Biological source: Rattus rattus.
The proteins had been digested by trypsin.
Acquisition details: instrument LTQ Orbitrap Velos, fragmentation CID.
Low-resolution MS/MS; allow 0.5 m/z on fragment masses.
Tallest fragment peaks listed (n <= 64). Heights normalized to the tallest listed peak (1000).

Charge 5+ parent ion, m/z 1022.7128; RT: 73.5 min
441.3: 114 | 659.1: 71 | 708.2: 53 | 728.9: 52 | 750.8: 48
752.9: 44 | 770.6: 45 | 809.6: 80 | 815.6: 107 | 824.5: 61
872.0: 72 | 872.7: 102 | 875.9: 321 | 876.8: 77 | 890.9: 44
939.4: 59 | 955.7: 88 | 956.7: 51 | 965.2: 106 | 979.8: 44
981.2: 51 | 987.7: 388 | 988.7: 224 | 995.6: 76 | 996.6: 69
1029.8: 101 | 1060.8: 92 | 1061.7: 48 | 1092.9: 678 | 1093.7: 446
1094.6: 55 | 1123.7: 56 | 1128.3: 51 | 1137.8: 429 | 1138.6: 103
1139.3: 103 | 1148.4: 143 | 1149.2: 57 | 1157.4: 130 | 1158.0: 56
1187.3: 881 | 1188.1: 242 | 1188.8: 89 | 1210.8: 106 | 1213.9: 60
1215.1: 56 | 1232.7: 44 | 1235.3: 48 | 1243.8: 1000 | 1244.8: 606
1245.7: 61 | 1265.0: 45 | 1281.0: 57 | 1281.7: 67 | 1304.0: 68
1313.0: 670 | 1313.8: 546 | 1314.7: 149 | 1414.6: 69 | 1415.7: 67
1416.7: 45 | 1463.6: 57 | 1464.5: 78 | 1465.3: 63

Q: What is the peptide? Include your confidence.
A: [iTRAQ8plex]-SLFGDDEK[iTRAQ8plex]ELGEESEVIPTLEPLPPHEVPGHQSVFM[Oxidation]NEPR
Reliability: 99%

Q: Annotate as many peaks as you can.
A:
* 1243.8 = b17 2+
* 1187.3 = b16 2+
* 1092.9 = y19 2+
* 1313.0 = y23 2+
* 1137.8 = b15 2+
* 987.7 = y17 2+
* 875.9 = y23 3+
* 1148.4 = y20-H2O 2+ or y20-NH3 2+
* 1157.4 = y20 2+
* 815.6 = b9 2+
* 965.2 = b12 2+
* 1029.8 = b13 2+
* 995.6 = y8
* 872.0 = b10 2+
* 1414.6 = y12
* 1415.7 = y12 isotope
* 824.5 = b5
* 1213.9 = y21 2+
* 939.4 = b6

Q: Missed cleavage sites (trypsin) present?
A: The peptide has 1, after K8.

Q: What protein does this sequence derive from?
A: Cleavage and polyadenylation specificity factor subunit 2 (Cpsf2, A0A0G2KA08, Rattus norvegicus), residues 699 to 738.